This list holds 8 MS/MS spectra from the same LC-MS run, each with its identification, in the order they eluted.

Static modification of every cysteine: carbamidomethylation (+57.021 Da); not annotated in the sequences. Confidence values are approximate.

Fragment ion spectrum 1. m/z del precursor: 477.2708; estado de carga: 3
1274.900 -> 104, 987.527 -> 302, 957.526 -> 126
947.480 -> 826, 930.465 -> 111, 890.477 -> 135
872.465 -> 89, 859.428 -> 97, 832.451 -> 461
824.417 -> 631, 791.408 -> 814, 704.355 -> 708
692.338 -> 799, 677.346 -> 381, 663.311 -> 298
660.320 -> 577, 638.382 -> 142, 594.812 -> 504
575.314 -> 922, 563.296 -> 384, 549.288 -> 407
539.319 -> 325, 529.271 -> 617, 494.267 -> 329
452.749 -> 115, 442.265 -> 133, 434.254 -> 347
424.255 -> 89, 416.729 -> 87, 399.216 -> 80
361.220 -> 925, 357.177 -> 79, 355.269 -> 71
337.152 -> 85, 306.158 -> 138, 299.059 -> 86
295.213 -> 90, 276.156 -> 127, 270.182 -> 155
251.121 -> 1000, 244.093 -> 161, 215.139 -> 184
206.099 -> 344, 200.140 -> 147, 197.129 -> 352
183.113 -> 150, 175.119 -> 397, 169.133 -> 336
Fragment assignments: 175.119 [y1 +R], 361.220 [y3 +VS], 575.314 [y5 +VD], 704.355 [y6 +E], 832.451 [y7 +K], 416.729 [y7 2+], 947.480 [y8 +D], 594.812 [y10 2+ +IQ], 355.269 [b3 +LKI], 930.465 [y8-NH3], 529.271 [y9-H2O 2+], 169.133 [b3-H2O 2+], 357.177 [int IQD]
Call: LKIQDKEVDVSR, probability 0.99
Molecular formula: C61H108N18O21
Precursor mass error: -2.1 ppm
Intensity explained: 38%
Bonds covered: 8 of 11
Precursor neutral mass: 1428.791 Da

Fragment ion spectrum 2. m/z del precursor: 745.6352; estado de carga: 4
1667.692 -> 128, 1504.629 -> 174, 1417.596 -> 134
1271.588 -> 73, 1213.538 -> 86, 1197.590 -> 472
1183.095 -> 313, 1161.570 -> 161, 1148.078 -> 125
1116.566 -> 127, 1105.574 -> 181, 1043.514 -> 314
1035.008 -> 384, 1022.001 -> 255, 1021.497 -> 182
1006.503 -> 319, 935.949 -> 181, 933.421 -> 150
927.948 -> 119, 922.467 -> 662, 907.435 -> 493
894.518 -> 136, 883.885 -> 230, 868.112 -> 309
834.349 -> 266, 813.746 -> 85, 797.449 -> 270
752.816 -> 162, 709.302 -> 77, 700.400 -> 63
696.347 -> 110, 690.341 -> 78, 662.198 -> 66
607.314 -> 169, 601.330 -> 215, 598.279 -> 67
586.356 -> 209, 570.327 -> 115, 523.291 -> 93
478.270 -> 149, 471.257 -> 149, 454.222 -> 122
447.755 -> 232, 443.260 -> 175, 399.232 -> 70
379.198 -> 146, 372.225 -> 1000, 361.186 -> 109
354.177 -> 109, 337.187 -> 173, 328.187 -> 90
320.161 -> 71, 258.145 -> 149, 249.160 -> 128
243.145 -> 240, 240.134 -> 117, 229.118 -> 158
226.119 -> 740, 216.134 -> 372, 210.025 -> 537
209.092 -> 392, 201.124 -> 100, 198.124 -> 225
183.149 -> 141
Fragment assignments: 372.225 [y3 +PQK], 443.260 [y4 +A], 601.330 [y6 +SA], 700.400 [y7 +V], 797.449 [y8 +P], 399.232 [y8 2+], 894.518 [y9 +P], 447.755 [y9 2+], 570.327 [y16 3+], 216.134 [b2 +SK], 379.198 [b3 +Y], 1271.588 [b10], 1043.514 [b17 2+], 258.145 [y2-NH3], 198.124 [b2-H2O], 361.186 [b3-H2O], 1035.008 [b17-NH3 2+], 240.134 [int AAP], 523.291 [int PPVSAA]
Call: SKYYNVNMRDERPFIATPPVSAAPQK, probability 0.90
Molecular formula: C133H207N37O39S
Precursor mass error: +1.5 ppm
Intensity explained: 31%
Bonds covered: 9 of 25
Precursor neutral mass: 2978.512 Da

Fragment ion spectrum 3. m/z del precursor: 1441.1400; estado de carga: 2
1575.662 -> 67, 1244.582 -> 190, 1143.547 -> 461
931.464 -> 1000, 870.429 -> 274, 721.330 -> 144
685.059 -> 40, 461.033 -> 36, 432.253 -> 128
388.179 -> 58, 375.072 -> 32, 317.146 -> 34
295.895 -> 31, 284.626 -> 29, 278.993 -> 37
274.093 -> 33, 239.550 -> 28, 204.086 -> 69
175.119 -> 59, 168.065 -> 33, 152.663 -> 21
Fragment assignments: 175.119 [y1 +R], 432.253 [y4 +GSI], 721.330 [y6 +CE], 931.464 [y8 +PL], 1143.547 [y10 +PD], 1244.582 [y11 +T], 317.146 [b3 +TTN], 388.179 [b4 +A]
Call: TTNAQGVATCTSDGSWTPDPLCEGSIR, probability 0.90
Molecular formula: C117H185N35O46S2
Precursor mass error: +0.0 ppm
Intensity explained: 74%
Bonds covered: 8 of 26
Precursor neutral mass: 2880.265 Da

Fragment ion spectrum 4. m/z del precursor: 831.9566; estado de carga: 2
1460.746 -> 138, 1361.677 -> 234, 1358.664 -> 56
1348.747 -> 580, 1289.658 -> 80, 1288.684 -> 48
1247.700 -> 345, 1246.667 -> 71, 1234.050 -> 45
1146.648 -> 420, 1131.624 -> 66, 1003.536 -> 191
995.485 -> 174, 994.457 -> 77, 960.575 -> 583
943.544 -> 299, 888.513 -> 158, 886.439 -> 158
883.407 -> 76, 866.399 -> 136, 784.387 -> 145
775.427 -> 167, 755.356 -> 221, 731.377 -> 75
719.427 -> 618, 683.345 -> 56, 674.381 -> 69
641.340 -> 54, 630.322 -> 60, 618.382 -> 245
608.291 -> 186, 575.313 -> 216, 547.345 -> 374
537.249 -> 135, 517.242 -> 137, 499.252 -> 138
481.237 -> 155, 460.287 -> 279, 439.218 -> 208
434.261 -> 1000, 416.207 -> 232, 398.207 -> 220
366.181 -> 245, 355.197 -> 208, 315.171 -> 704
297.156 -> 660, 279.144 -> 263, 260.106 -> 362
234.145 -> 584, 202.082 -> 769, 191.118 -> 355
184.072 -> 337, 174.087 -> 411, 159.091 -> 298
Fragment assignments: 234.145 [y2 +SK], 434.261 [y4 +SL], 547.345 [y5 +I], 618.382 [y6 +A], 719.427 [y7 +T], 960.575 [y9 +QI], 1146.648 [y10 +W], 1247.700 [y11 +T], 1348.747 [y12 +T], 202.082 [b2 +NS], 943.544 [y9-NH3], 184.072 [b2-H2O], 297.156 [b3-H2O], 398.207 [b4-H2O], 499.252 [b5-H2O], 174.087 [a2], 517.242 [int TTWQ], 159.091 [immonium W]
Call: NSITTWQITAISLSK, probability 0.99
Molecular formula: C74H123N19O24
Precursor mass error: -0.1 ppm
Intensity explained: 57%
Bonds covered: 10 of 14
Precursor neutral mass: 1661.899 Da

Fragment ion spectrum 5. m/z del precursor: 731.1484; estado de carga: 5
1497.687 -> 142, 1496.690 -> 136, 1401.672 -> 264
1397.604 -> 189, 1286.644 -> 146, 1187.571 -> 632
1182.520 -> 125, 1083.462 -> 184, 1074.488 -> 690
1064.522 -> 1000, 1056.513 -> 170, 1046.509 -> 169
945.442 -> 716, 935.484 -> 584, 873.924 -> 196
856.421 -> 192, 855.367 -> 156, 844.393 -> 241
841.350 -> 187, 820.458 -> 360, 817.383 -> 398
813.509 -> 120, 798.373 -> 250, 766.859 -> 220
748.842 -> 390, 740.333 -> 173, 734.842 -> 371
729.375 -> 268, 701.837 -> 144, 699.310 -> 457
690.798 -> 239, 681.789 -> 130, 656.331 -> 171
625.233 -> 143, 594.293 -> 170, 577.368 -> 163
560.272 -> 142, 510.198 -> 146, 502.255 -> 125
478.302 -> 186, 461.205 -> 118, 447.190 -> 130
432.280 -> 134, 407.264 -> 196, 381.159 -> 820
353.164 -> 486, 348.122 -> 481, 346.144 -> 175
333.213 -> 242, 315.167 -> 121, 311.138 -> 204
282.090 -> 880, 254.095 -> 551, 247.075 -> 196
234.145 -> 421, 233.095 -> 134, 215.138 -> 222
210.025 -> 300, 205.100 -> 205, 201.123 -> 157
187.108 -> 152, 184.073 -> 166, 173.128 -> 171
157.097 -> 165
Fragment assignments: 234.145 [y2 +SK], 333.213 [y3 +V], 432.280 [y4 +V], 729.375 [y6 +CH], 844.393 [y7 +D], 945.442 [y8 +T], 1074.488 [y9 +E], 1187.571 [y10 +L], 594.293 [y10 2+], 1286.644 [y11 +V], 1401.672 [y12 +D], 766.859 [y13 2+ +M], 817.383 [y14 2+ +T], 873.924 [y15 2+ +L], 201.123 [b2 +LS], 315.167 [b3 +N], 656.331 [b6 +VNQ], 1397.604 [b13], 699.310 [b13 2+], 1496.690 [b14 +V], 748.842 [b14 2+], 798.373 [b15 2+ +V], 690.798 [b13-NH3 2+], 740.333 [b14-NH3 2+], 173.128 [a2], 157.097 [int GV], 187.108 [int VS], 205.100 [int TM-CO], 215.138 [int LT], 233.095 [int TM], 247.075 [int MD], 311.138 [int FY], 346.144 [int MDV], 348.122 [int TMD], 447.190 [int TMDV], 461.205 [int LTMD], 1497.687 [b14 isotope]
Call: LSNVNQMEHGETGVVFYLTMDVLETDCHVVSK, probability 0.99
Molecular formula: C157H247N41O53S3
Precursor mass error: +0.0 ppm
Intensity explained: 54%
Bonds covered: 19 of 31
Precursor neutral mass: 3650.706 Da

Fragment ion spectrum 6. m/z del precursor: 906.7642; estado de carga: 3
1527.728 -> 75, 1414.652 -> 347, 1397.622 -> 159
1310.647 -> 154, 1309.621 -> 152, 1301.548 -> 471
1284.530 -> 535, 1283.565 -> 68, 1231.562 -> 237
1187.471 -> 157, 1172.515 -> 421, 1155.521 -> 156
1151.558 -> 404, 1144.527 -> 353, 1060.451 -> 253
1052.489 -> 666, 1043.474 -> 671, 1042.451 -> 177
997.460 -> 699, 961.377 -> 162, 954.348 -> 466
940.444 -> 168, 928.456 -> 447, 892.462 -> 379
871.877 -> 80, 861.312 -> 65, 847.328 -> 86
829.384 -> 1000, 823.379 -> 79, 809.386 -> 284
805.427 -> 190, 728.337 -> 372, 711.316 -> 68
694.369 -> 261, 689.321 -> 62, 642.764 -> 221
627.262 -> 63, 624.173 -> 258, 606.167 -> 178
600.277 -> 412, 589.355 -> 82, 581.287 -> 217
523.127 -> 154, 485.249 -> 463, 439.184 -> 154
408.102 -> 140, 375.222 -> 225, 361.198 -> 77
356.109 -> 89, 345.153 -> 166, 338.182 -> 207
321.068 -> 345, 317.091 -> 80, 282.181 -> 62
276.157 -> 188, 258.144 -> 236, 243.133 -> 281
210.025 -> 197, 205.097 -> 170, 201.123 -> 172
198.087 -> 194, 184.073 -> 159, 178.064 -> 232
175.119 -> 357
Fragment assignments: 175.119 [y1 +R], 338.182 [y2 +Y], 485.249 [y3 +F], 243.133 [y3 2+], 600.277 [y4 +D], 728.337 [y5 +Q], 829.384 [y6 +T], 928.456 [y7 +V], 1043.474 [y8 +D], 1172.515 [y9 +E], 1301.548 [y10 +E], 1414.652 [y11 +L], 1527.728 [y12 +L], 689.321 [b6], 711.316 [y5-NH3], 1283.565 [y10-H2O], 1284.530 [y10-NH3], 642.764 [y10-NH3 2+], 1397.622 [y11-NH3], 282.181 [b3-H2O], 1060.451 [b11-H2O], 201.123 [int SL]
Call: VSLEMEGGSSTILLEEDVTQDFYR, probability 0.99
Molecular formula: C117H184N28O44S
Precursor mass error: -1.3 ppm
Intensity explained: 44%
Bonds covered: 13 of 23
Precursor neutral mass: 2717.271 Da

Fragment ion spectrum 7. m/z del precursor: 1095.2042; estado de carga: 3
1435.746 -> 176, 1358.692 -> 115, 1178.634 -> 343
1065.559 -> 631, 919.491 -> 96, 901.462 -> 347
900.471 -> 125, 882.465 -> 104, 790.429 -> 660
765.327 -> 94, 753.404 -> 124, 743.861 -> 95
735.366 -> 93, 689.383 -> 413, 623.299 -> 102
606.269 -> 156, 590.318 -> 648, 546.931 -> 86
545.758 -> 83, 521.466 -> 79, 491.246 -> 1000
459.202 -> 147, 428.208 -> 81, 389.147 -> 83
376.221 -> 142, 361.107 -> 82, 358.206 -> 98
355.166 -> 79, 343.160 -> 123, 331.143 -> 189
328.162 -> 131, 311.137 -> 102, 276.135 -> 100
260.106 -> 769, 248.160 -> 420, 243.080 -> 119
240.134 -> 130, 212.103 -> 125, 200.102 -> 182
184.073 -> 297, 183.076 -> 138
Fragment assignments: 248.160 [y2 +TK], 376.221 [y3 +Q], 491.246 [y4 +D], 590.318 [y5 +V], 689.383 [y6 +V], 790.429 [y7 +T], 1065.559 [y9 +FQ], 1178.634 [y10 +L], 1435.746 [y12 +EQ], 260.106 [b2 +MQ], 331.143 [b3 +A], 459.202 [b4 +Q], 606.269 [b5 +F], 358.206 [y3-H2O], 900.471 [y8-H2O], 901.462 [y8-NH3], 243.080 [b2-NH3], 200.102 [int QA], 276.135 [int QF], 328.162 [int QAQ], 343.160 [int VDQ]
Call: MQAQFKP[Oxidation]LADDLQAQM[Oxidation]EQLFQTVVDQTK, probability 0.90
Molecular formula: C142H227N37O48S2
Precursor mass error: +0.2 ppm
Intensity explained: 76%
Bonds covered: 13 of 27
Precursor neutral mass: 3282.591 Da

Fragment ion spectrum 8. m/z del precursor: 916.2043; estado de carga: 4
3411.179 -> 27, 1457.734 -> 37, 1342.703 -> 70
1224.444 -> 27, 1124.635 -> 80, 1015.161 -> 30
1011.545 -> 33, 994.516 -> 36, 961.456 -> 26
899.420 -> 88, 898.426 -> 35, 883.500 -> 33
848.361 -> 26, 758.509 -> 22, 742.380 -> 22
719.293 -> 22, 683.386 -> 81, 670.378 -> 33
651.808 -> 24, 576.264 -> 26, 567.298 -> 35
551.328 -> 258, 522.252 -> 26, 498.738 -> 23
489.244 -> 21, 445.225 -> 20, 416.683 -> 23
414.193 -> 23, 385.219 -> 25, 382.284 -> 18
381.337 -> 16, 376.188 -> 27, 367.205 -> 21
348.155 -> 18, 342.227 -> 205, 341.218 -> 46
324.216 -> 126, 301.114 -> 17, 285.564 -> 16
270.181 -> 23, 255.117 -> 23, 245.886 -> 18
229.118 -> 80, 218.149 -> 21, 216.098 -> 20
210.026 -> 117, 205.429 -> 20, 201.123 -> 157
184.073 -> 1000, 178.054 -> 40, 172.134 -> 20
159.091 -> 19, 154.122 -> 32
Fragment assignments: 385.219 [y3 +HTK], 683.386 [y6 +NAI], 883.500 [y8 +SI], 1011.545 [y9 +Q], 1124.635 [y10 +I], 1342.703 [y12 +SM], 1457.734 [y13 +D], 229.118 [b2 +DL], 376.188 [b3 +F], 576.264 [b5 +AE], 367.205 [y3-H2O], 551.328 [y5-H2O], 994.516 [y9-NH3], 201.123 [a2], 301.114 [int NAD], 348.155 [int FAE], 159.091 [immonium W]
Call: DLFAEMSIEQLNADIQSWIDSMIQSINAIHTK, probability 0.90
Molecular formula: C160H253N41O53S2
Precursor mass error: +2.1 ppm
Intensity explained: 31%
Bonds covered: 10 of 31
Precursor neutral mass: 3660.788 Da

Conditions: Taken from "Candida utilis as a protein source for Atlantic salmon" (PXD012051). The sample material stems from Salmo salar. Atlantic salmon were fed a fishmeal control diet or diets with soybean meal and/or Candida utilis yeast to study distal intestine responses and plasma proteome changes. Plasma from four fish per diet (fishmeal, soybean meal, soybean meal plus 200 g/kg C. utilis, fishmeal plus 200 g/kg C. utilis) was sampled after 30 days of feeding and analysed by label-free proteomics. Conditions of this sample: material: blood plasma. The protease used was trypsin. Spectra were acquired on Q Exactive.